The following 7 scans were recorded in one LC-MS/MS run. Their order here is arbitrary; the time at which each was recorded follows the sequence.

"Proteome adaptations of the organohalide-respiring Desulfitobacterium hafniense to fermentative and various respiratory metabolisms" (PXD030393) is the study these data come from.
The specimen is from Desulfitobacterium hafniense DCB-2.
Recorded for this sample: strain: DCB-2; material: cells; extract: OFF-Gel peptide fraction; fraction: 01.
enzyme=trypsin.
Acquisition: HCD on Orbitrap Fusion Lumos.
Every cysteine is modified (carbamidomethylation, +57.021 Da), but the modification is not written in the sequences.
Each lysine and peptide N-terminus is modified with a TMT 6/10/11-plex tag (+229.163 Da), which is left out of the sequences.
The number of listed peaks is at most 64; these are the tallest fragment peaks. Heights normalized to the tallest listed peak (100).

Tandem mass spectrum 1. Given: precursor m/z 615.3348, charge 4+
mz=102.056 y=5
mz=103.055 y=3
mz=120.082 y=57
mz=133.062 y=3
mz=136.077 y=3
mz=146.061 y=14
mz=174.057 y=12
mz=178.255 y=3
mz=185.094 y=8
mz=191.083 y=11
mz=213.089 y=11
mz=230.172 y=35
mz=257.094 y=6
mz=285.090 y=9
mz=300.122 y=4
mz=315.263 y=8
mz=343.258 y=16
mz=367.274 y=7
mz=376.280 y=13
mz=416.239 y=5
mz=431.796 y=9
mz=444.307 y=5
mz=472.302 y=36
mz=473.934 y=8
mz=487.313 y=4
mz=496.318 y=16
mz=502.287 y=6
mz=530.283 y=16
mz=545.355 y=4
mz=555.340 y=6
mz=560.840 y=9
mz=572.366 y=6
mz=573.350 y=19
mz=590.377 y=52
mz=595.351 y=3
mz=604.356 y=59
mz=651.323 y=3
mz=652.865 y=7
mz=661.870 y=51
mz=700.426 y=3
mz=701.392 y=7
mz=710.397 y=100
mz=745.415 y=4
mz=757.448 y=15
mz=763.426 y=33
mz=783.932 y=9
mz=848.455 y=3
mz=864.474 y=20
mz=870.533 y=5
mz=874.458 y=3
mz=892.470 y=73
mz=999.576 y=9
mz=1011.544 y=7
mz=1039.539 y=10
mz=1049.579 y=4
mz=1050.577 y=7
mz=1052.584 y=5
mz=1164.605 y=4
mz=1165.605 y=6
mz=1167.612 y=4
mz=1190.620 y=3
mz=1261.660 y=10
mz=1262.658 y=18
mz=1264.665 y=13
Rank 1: IETW[Trp->Kynurenin]EFPDSEEEKK, 0.90
Peak annotations:
mz=102.056 y=5 label=immonium E
mz=103.055 y=3 label=?
mz=120.082 y=57 label=immonium F
mz=133.062 y=3 label=?
mz=136.077 y=3 label=?
mz=146.061 y=14 label=?
mz=174.057 y=12 label=?
mz=178.255 y=3 label=?
mz=185.094 y=8 label=int PD-CO
mz=191.083 y=11 label=?
mz=213.089 y=11 label=int PD
mz=230.172 y=35 label=whole tag
mz=257.094 y=6 label=?
mz=285.090 y=9 label=?
mz=300.122 y=4 label=int PDS
mz=315.263 y=8 label=a1
mz=343.258 y=16 label=b1
mz=367.274 y=7 label=y2^2
mz=376.280 y=13 label=y1
mz=416.239 y=5 label=?
mz=431.796 y=9 label=y3^2
mz=444.307 y=5 label=a2
mz=472.302 y=36 label=b2
mz=473.934 y=8 label=y8^3
mz=487.313 y=4 label=y4-H2O^2
mz=496.318 y=16 label=y4^2
mz=502.287 y=6 label=?
mz=530.283 y=16 label=?
mz=545.355 y=4 label=a3
mz=555.340 y=6 label=b3-H2O
mz=560.840 y=9 label=y5^2
mz=572.366 y=6 label=?
mz=573.350 y=19 label=b3
mz=590.377 y=52 label=?
mz=595.351 y=3 label=y6-H2O^2
mz=604.356 y=59 label=y6^2
mz=651.323 y=3 label=?
mz=652.865 y=7 label=y7-H2O^2
mz=661.870 y=51 label=y7^2
mz=700.426 y=3 label=?
mz=701.392 y=7 label=y8-H2O^2
mz=710.397 y=100 label=y8^2
mz=745.415 y=4 label=b4-H2O
mz=757.448 y=15 label=?
mz=763.426 y=33 label=b4
mz=783.932 y=9 label=y9^2
mz=848.455 y=3 label=y10^2
mz=864.474 y=20 label=a5
mz=870.533 y=5 label=?
mz=874.458 y=3 label=b5-H2O
mz=892.470 y=73 label=b5
mz=999.576 y=9 label=?
mz=1011.544 y=7 label=a6
mz=1039.539 y=10 label=b6
mz=1049.579 y=4 label=?
mz=1050.577 y=7 label=?
mz=1052.584 y=5 label=?
mz=1164.605 y=4 label=?
mz=1165.605 y=6 label=?
mz=1167.612 y=4 label=?
mz=1190.620 y=3 label=?
mz=1261.660 y=10 label=?
mz=1262.658 y=18 label=?
mz=1264.665 y=13 label=?
tR = 88.2 min

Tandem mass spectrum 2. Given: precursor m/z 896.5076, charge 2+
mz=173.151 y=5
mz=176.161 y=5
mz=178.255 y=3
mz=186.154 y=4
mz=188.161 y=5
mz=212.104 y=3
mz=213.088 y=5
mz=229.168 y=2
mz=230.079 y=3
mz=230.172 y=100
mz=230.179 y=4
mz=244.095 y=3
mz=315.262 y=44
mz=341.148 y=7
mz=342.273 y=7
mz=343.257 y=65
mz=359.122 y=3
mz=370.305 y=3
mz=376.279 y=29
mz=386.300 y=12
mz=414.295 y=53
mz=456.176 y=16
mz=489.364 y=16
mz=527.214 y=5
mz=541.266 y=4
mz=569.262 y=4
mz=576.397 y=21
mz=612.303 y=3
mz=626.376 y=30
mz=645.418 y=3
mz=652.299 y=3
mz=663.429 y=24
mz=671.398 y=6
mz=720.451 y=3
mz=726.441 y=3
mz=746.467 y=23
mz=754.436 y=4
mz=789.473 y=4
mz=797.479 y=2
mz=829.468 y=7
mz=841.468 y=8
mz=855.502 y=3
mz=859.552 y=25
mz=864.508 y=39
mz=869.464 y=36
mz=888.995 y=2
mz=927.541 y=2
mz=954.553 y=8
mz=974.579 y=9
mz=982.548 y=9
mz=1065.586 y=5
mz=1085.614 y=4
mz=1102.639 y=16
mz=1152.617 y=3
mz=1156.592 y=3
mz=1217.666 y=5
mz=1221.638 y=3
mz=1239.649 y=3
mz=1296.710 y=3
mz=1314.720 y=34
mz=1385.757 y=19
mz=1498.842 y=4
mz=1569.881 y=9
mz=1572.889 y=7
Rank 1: IAPDQDLM[Oxidation]SSLK, 0.99
Peak annotations:
mz=173.151 y=5 label=?
mz=176.161 y=5 label=?
mz=178.255 y=3 label=?
mz=186.154 y=4 label=?
mz=188.161 y=5 label=?
mz=212.104 y=3 label=?
mz=213.088 y=5 label=int PD
mz=229.168 y=2 label=?
mz=230.079 y=3 label=?
mz=230.172 y=100 label=whole tag
mz=230.179 y=4 label=?
mz=244.095 y=3 label=int DQ
mz=315.262 y=44 label=a1
mz=341.148 y=7 label=int PDQ
mz=342.273 y=7 label=?
mz=343.257 y=65 label=b1
mz=359.122 y=3 label=int DQD
mz=370.305 y=3 label=?
mz=376.279 y=29 label=y1
mz=386.300 y=12 label=a2
mz=414.295 y=53 label=b2
mz=456.176 y=16 label=int PDQD
mz=489.364 y=16 label=y2
mz=527.214 y=5 label=?
mz=541.266 y=4 label=?
mz=569.262 y=4 label=int PDQDL
mz=576.397 y=21 label=y3
mz=612.303 y=3 label=?
mz=626.376 y=30 label=b4
mz=645.418 y=3 label=y4-H2O
mz=652.299 y=3 label=?
mz=663.429 y=24 label=y4
mz=671.398 y=6 label=?
mz=720.451 y=3 label=?
mz=726.441 y=3 label=a5
mz=746.467 y=23 label=y5-CH4SO
mz=754.436 y=4 label=b5
mz=789.473 y=4 label=?
mz=797.479 y=2 label=?
mz=829.468 y=7 label=?
mz=841.468 y=8 label=a6
mz=855.502 y=3 label=?
mz=859.552 y=25 label=y6-CH4SO
mz=864.508 y=39 label=p-CH4SO^2
mz=869.464 y=36 label=b6
mz=888.995 y=2 label=?
mz=927.541 y=2 label=?
mz=954.553 y=8 label=a7
mz=974.579 y=9 label=y7-CH4SO
mz=982.548 y=9 label=b7
mz=1065.586 y=5 label=b8-CH4SO
mz=1085.614 y=4 label=?
mz=1102.639 y=16 label=y8-CH4SO
mz=1152.617 y=3 label=b9-CH4SO
mz=1156.592 y=3 label=?
mz=1217.666 y=5 label=y9-CH4SO
mz=1221.638 y=3 label=?
mz=1239.649 y=3 label=b10-CH4SO
mz=1296.710 y=3 label=?
mz=1314.720 y=34 label=y10-CH4SO
mz=1385.757 y=19 label=y11-CH4SO
mz=1498.842 y=4 label=?
mz=1569.881 y=9 label=?
mz=1572.889 y=7 label=?
tR = 85.5 min

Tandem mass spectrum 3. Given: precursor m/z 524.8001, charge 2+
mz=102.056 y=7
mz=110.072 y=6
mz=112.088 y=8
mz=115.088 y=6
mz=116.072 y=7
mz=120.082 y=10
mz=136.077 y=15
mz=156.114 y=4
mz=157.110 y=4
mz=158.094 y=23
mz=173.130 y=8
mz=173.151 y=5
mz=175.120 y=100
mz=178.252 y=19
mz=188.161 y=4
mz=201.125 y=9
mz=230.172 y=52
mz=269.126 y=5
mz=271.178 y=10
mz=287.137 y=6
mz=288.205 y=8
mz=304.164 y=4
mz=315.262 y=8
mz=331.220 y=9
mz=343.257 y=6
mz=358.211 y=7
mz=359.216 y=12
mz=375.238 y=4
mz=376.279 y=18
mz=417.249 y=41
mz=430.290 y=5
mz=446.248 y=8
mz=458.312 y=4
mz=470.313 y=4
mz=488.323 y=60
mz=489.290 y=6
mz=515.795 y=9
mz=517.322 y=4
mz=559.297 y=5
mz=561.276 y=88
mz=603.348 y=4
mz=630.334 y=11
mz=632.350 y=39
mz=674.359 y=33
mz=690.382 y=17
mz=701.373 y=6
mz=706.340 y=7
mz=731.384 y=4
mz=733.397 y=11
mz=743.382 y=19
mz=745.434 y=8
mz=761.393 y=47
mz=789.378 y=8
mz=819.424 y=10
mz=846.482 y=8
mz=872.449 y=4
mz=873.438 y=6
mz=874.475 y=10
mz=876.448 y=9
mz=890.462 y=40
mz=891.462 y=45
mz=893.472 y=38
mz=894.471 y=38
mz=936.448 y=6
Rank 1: ESDLSLR, 0.99
Peak annotations:
mz=102.056 y=7 label=immonium E
mz=110.072 y=6 label=?
mz=112.088 y=8 label=immonium R-NH3
mz=115.088 y=6 label=?
mz=116.072 y=7 label=?
mz=120.082 y=10 label=?
mz=136.077 y=15 label=?
mz=156.114 y=4 label=?
mz=157.110 y=4 label=y1-H2O
mz=158.094 y=23 label=y1-NH3
mz=173.130 y=8 label=int LS-CO
mz=173.151 y=5 label=?
mz=175.120 y=100 label=y1
mz=178.252 y=19 label=?
mz=188.161 y=4 label=?
mz=201.125 y=9 label=int LS
mz=230.172 y=52 label=whole tag
mz=269.126 y=5 label=?
mz=271.178 y=10 label=y2-NH3
mz=287.137 y=6 label=?
mz=288.205 y=8 label=y2
mz=304.164 y=4 label=?
mz=315.262 y=8 label=?
mz=331.220 y=9 label=a1
mz=343.257 y=6 label=?
mz=358.211 y=7 label=y3-NH3
mz=359.216 y=12 label=b1
mz=375.238 y=4 label=y3
mz=376.279 y=18 label=?
mz=417.249 y=41 label=?
mz=430.290 y=5 label=?
mz=446.248 y=8 label=b2
mz=458.312 y=4 label=?
mz=470.313 y=4 label=y4-H2O
mz=488.323 y=60 label=y4
mz=489.290 y=6 label=?
mz=515.795 y=9 label=p-H2O^2
mz=517.322 y=4 label=?
mz=559.297 y=5 label=?
mz=561.276 y=88 label=b3
mz=603.348 y=4 label=y5
mz=630.334 y=11 label=?
mz=632.350 y=39 label=?
mz=674.359 y=33 label=b4
mz=690.382 y=17 label=y6
mz=701.373 y=6 label=?
mz=706.340 y=7 label=?
mz=731.384 y=4 label=?
mz=733.397 y=11 label=a5
mz=743.382 y=19 label=b5-H2O
mz=745.434 y=8 label=?
mz=761.393 y=47 label=b5
mz=789.378 y=8 label=?
mz=819.424 y=10 label=?
mz=846.482 y=8 label=a6
mz=872.449 y=4 label=?
mz=873.438 y=6 label=?
mz=874.475 y=10 label=b6
mz=876.448 y=9 label=?
mz=890.462 y=40 label=?
mz=891.462 y=45 label=?
mz=893.472 y=38 label=?
mz=894.471 y=38 label=?
mz=936.448 y=6 label=?
tR = 64.8 min

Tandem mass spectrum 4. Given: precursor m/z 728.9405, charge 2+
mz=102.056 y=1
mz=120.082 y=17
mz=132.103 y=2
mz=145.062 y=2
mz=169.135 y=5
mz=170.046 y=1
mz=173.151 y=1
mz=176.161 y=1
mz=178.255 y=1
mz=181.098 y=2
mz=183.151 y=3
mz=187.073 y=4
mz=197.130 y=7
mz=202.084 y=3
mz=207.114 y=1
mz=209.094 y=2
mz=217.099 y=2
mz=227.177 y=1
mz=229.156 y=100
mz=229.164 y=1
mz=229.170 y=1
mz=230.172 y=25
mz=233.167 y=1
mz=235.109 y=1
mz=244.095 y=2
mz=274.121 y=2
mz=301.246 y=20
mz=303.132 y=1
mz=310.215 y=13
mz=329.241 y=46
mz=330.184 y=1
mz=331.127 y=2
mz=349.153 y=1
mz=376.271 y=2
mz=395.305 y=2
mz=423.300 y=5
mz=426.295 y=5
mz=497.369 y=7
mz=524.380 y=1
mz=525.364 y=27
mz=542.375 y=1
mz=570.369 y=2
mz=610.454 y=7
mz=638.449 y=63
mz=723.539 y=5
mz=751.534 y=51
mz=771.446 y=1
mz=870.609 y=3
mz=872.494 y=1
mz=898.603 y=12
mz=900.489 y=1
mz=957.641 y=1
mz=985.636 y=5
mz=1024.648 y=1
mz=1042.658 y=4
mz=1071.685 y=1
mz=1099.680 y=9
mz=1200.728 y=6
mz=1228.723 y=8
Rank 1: VPVLLFSGGEPL, 0.99
Peak annotations:
mz=102.056 y=1 label=immonium E
mz=120.082 y=17 label=immonium F
mz=132.103 y=2 label=y1
mz=145.062 y=2 label=int SG
mz=169.135 y=5 label=int PV-CO
mz=170.046 y=1 label=?
mz=173.151 y=1 label=?
mz=176.161 y=1 label=?
mz=178.255 y=1 label=?
mz=181.098 y=2 label=?
mz=183.151 y=3 label=?
mz=187.073 y=4 label=int GE
mz=197.130 y=7 label=int PV
mz=202.084 y=3 label=int SGG
mz=207.114 y=1 label=int FS-CO
mz=209.094 y=2 label=?
mz=217.099 y=2 label=int FS-H2O
mz=227.177 y=1 label=int LL
mz=229.156 y=100 label=y2
mz=229.164 y=1 label=?
mz=229.170 y=1 label=?
mz=230.172 y=25 label=whole tag
mz=233.167 y=1 label=?
mz=235.109 y=1 label=int FS
mz=244.095 y=2 label=int GGE
mz=274.121 y=2 label=?
mz=301.246 y=20 label=a1
mz=303.132 y=1 label=?
mz=310.215 y=13 label=int PVL
mz=329.241 y=46 label=b1
mz=330.184 y=1 label=?
mz=331.127 y=2 label=int SGGE
mz=349.153 y=1 label=int FSGG
mz=376.271 y=2 label=?
mz=395.305 y=2 label=?
mz=423.300 y=5 label=int PVLL
mz=426.295 y=5 label=b2
mz=497.369 y=7 label=a3
mz=524.380 y=1 label=?
mz=525.364 y=27 label=b3
mz=542.375 y=1 label=?
mz=570.369 y=2 label=int PVLLF
mz=610.454 y=7 label=a4
mz=638.449 y=63 label=b4
mz=723.539 y=5 label=a5
mz=751.534 y=51 label=b5
mz=771.446 y=1 label=?
mz=870.609 y=3 label=a6
mz=872.494 y=1 label=?
mz=898.603 y=12 label=b6
mz=900.489 y=1 label=?
mz=957.641 y=1 label=a7
mz=985.636 y=5 label=b7
mz=1024.648 y=1 label=b8-H2O
mz=1042.658 y=4 label=b8
mz=1071.685 y=1 label=a9
mz=1099.680 y=9 label=b9
mz=1200.728 y=6 label=a10
mz=1228.723 y=8 label=b10
tR = 128.3 min

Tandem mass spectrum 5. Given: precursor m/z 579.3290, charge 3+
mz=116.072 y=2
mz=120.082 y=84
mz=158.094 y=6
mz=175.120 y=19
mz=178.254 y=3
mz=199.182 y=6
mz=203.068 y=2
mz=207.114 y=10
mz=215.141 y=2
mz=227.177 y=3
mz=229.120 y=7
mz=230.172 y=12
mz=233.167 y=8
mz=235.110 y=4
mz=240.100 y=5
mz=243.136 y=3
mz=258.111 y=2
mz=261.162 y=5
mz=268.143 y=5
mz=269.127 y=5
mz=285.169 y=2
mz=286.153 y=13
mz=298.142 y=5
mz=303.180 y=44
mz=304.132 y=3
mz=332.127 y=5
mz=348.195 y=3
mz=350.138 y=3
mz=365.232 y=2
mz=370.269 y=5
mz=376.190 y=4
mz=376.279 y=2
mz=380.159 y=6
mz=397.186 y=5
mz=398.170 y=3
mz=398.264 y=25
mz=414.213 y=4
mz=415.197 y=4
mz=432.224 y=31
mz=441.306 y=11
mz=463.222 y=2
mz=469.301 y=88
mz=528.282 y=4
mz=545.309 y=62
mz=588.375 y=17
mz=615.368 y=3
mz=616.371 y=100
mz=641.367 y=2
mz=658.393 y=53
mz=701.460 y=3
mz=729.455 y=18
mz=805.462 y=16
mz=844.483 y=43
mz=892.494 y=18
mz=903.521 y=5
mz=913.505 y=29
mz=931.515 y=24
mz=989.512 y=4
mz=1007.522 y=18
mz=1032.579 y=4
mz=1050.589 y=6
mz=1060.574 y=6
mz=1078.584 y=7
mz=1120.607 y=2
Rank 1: PAAFLDSFLIEQR, 0.99
Peak annotations:
mz=116.072 y=2 label=?
mz=120.082 y=84 label=immonium F
mz=158.094 y=6 label=y1-NH3
mz=175.120 y=19 label=y1
mz=178.254 y=3 label=?
mz=199.182 y=6 label=int LI-CO
mz=203.068 y=2 label=int DS
mz=207.114 y=10 label=int SF-CO
mz=215.141 y=2 label=int IE-CO
mz=227.177 y=3 label=int LI
mz=229.120 y=7 label=int LD
mz=230.172 y=12 label=whole tag
mz=233.167 y=8 label=int FL-CO
mz=235.110 y=4 label=int SF
mz=240.100 y=5 label=int EQ-H2O
mz=243.136 y=3 label=int IE
mz=258.111 y=2 label=int EQ
mz=261.162 y=5 label=int FL
mz=268.143 y=5 label=?
mz=269.127 y=5 label=?
mz=285.169 y=2 label=y2-H2O
mz=286.153 y=13 label=y2-NH3
mz=298.142 y=5 label=?
mz=303.180 y=44 label=y2
mz=304.132 y=3 label=?
mz=332.127 y=5 label=int DSF-H2O
mz=348.195 y=3 label=int SFL
mz=350.138 y=3 label=int DSF
mz=365.232 y=2 label=?
mz=370.269 y=5 label=a2
mz=376.190 y=4 label=int FLD
mz=376.279 y=2 label=?
mz=380.159 y=6 label=?
mz=397.186 y=5 label=?
mz=398.170 y=3 label=?
mz=398.264 y=25 label=b2
mz=414.213 y=4 label=y3-H2O
mz=415.197 y=4 label=y3-NH3
mz=432.224 y=31 label=y3
mz=441.306 y=11 label=a3
mz=463.222 y=2 label=int FLDS
mz=469.301 y=88 label=b3
mz=528.282 y=4 label=y4-NH3
mz=545.309 y=62 label=y4
mz=588.375 y=17 label=a4
mz=615.368 y=3 label=?
mz=616.371 y=100 label=b4
mz=641.367 y=2 label=y5-NH3
mz=658.393 y=53 label=y5
mz=701.460 y=3 label=a5
mz=729.455 y=18 label=b5
mz=805.462 y=16 label=y6
mz=844.483 y=43 label=b6
mz=892.494 y=18 label=y7
mz=903.521 y=5 label=a7
mz=913.505 y=29 label=b7-H2O
mz=931.515 y=24 label=b7
mz=989.512 y=4 label=y8-H2O
mz=1007.522 y=18 label=y8
mz=1032.579 y=4 label=?
mz=1050.589 y=6 label=a8
mz=1060.574 y=6 label=b8-H2O
mz=1078.584 y=7 label=b8
mz=1120.607 y=2 label=y9
tR = 122.1 min

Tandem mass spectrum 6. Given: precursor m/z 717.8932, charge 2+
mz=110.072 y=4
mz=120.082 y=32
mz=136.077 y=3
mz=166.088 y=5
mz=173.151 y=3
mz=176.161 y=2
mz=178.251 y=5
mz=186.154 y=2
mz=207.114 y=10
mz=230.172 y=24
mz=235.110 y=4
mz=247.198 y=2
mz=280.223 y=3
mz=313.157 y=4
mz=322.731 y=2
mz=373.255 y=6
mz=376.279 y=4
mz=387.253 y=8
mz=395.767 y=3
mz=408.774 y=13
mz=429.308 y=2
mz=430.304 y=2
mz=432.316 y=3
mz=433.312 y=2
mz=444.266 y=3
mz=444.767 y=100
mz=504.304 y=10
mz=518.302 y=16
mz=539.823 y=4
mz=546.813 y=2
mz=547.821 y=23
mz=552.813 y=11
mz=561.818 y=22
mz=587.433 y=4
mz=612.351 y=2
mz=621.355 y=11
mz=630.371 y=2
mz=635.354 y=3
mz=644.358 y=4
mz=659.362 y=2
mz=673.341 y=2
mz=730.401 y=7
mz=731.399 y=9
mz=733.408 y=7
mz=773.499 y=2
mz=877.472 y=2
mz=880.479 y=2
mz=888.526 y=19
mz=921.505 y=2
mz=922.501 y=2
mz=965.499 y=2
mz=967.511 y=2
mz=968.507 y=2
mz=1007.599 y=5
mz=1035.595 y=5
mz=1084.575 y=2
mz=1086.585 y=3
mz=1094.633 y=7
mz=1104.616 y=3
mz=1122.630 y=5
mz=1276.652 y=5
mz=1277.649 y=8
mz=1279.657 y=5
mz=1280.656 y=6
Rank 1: KGEDFSFF, 0.99
Peak annotations:
mz=110.072 y=4 label=?
mz=120.082 y=32 label=immonium F
mz=136.077 y=3 label=?
mz=166.088 y=5 label=y1
mz=173.151 y=3 label=?
mz=176.161 y=2 label=?
mz=178.251 y=5 label=?
mz=186.154 y=2 label=?
mz=207.114 y=10 label=int FS-CO
mz=230.172 y=24 label=whole tag
mz=235.110 y=4 label=int FS
mz=247.198 y=2 label=?
mz=280.223 y=3 label=?
mz=313.157 y=4 label=y2
mz=322.731 y=2 label=?
mz=373.255 y=6 label=?
mz=376.279 y=4 label=?
mz=387.253 y=8 label=?
mz=395.767 y=3 label=?
mz=408.774 y=13 label=?
mz=429.308 y=2 label=?
mz=430.304 y=2 label=?
mz=432.316 y=3 label=?
mz=433.312 y=2 label=?
mz=444.266 y=3 label=?
mz=444.767 y=100 label=b4^2
mz=504.304 y=10 label=?
mz=518.302 y=16 label=b5^2
mz=539.823 y=4 label=?
mz=546.813 y=2 label=?
mz=547.821 y=23 label=?
mz=552.813 y=11 label=b6-H2O^2
mz=561.818 y=22 label=b6^2
mz=587.433 y=4 label=b1
mz=612.351 y=2 label=?
mz=621.355 y=11 label=?
mz=630.371 y=2 label=?
mz=635.354 y=3 label=b7^2
mz=644.358 y=4 label=?
mz=659.362 y=2 label=?
mz=673.341 y=2 label=?
mz=730.401 y=7 label=?
mz=731.399 y=9 label=?
mz=733.408 y=7 label=?
mz=773.499 y=2 label=b3
mz=877.472 y=2 label=?
mz=880.479 y=2 label=?
mz=888.526 y=19 label=b4
mz=921.505 y=2 label=?
mz=922.501 y=2 label=?
mz=965.499 y=2 label=?
mz=967.511 y=2 label=?
mz=968.507 y=2 label=?
mz=1007.599 y=5 label=a5
mz=1035.595 y=5 label=b5
mz=1084.575 y=2 label=?
mz=1086.585 y=3 label=?
mz=1094.633 y=7 label=a6
mz=1104.616 y=3 label=b6-H2O
mz=1122.630 y=5 label=b6
mz=1276.652 y=5 label=?
mz=1277.649 y=8 label=?
mz=1279.657 y=5 label=?
mz=1280.656 y=6 label=?
tR = 101.4 min

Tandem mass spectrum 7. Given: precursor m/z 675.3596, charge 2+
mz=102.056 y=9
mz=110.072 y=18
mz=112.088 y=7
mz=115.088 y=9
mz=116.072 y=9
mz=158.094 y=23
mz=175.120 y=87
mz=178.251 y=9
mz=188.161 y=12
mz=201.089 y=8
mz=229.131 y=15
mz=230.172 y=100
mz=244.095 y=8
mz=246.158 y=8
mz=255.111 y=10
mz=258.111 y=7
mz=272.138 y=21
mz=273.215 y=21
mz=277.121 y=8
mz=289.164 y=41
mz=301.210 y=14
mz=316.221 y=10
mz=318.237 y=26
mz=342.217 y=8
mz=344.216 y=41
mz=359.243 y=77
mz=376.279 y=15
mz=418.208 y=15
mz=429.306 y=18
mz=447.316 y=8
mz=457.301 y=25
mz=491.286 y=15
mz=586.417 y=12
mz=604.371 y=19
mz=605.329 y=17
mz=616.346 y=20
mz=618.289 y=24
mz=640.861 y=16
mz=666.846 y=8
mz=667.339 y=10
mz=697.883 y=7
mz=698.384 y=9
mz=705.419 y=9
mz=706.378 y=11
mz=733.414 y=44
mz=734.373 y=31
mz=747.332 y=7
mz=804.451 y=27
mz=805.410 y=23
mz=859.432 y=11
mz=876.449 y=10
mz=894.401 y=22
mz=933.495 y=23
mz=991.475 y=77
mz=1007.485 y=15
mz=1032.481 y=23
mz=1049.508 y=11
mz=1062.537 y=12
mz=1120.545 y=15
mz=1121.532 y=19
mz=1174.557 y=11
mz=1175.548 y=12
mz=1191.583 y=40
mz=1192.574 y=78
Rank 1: AW[Trp->Kynurenin]NEAADLAR, 0.90
Peak annotations:
mz=102.056 y=9 label=immonium E
mz=110.072 y=18 label=?
mz=112.088 y=7 label=immonium R-NH3
mz=115.088 y=9 label=?
mz=116.072 y=9 label=?
mz=158.094 y=23 label=y1-NH3
mz=175.120 y=87 label=y1
mz=178.251 y=9 label=?
mz=188.161 y=12 label=?
mz=201.089 y=8 label=?
mz=229.131 y=15 label=y2-NH3
mz=230.172 y=100 label=whole tag
mz=244.095 y=8 label=?
mz=246.158 y=8 label=y2
mz=255.111 y=10 label=?
mz=258.111 y=7 label=int AAD
mz=272.138 y=21 label=?
mz=273.215 y=21 label=a1
mz=277.121 y=8 label=?
mz=289.164 y=41 label=?
mz=301.210 y=14 label=b1
mz=316.221 y=10 label=?
mz=318.237 y=26 label=?
mz=342.217 y=8 label=y3-NH3
mz=344.216 y=41 label=?
mz=359.243 y=77 label=y3
mz=376.279 y=15 label=?
mz=418.208 y=15 label=?
mz=429.306 y=18 label=?
mz=447.316 y=8 label=?
mz=457.301 y=25 label=?
mz=491.286 y=15 label=b2
mz=586.417 y=12 label=?
mz=604.371 y=19 label=?
mz=605.329 y=17 label=b3
mz=616.346 y=20 label=y6
mz=618.289 y=24 label=?
mz=640.861 y=16 label=?
mz=666.846 y=8 label=p-NH3^2
mz=667.339 y=10 label=?
mz=697.883 y=7 label=?
mz=698.384 y=9 label=?
mz=705.419 y=9 label=?
mz=706.378 y=11 label=a4
mz=733.414 y=44 label=?
mz=734.373 y=31 label=b4
mz=747.332 y=7 label=?
mz=804.451 y=27 label=?
mz=805.410 y=23 label=b5
mz=859.432 y=11 label=y8
mz=876.449 y=10 label=b6
mz=894.401 y=22 label=?
mz=933.495 y=23 label=?
mz=991.475 y=77 label=b7
mz=1007.485 y=15 label=?
mz=1032.481 y=23 label=y9-NH3
mz=1049.508 y=11 label=y9
mz=1062.537 y=12 label=?
mz=1120.545 y=15 label=?
mz=1121.532 y=19 label=?
mz=1174.557 y=11 label=?
mz=1175.548 y=12 label=?
mz=1191.583 y=40 label=?
mz=1192.574 y=78 label=?
tR = 74.7 min